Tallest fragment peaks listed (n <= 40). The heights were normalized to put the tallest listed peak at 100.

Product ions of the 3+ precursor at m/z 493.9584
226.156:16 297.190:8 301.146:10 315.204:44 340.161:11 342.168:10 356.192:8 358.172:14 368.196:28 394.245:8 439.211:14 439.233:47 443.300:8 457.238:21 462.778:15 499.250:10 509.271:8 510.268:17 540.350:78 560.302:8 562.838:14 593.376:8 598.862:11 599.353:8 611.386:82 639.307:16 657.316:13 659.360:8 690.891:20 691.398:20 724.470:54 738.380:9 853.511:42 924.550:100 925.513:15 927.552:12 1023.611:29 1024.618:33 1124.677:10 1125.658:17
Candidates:
1) VGGAATVAELAPKPAK - 0.99
Molecular formula: C66H114N18O20; Precursor error: +5.2 ppm; Share of listed intensity explained: 74%; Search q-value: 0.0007; From protein: Beta-xylanase (Cthe_1838, A3DGI0); Position in protein: 209-224; Residues whose order the peaks leave open: G2-A5, P14-K16
Annotation:
226.156 16 internal PK
297.190 8 y3-18
301.146 10 ?
315.204 44 y3
340.161 11 ?
342.168 10 ?
356.192 8 b5
358.172 14 ?
368.196 28 ?
394.245 8 internal APKP
439.211 14 ?
439.233 47 b6-18
443.300 8 y4
457.238 21 b6
462.778 15 y9^2
499.250 10 ?
509.271 8 ?
510.268 17 ?
540.350 78 y5
560.302 8 ?
562.838 14 y11^2
593.376 8 ?
598.862 11 ?
599.353 8 ?
611.386 82 y6
639.307 16 ?
657.316 13 ?
659.360 8 ?
690.891 20 y15^2
691.398 20 y15^2 iso1
724.470 54 y7
738.380 9 b9-18
853.511 42 y8
924.550 100 y9
925.513 15 ?
927.552 12 ?
1023.611 29 y10
1024.618 33 y10 iso1
1124.677 10 y11
1125.658 17 ?

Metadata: Organism: Acetivibrio thermocellus DSM 2360. Conditions of this sample: strain: DSM 2360; material: secretome; medium: MTC medium with cellobiose. Digestion was done with trypsin. Acquired on timsTOF HT.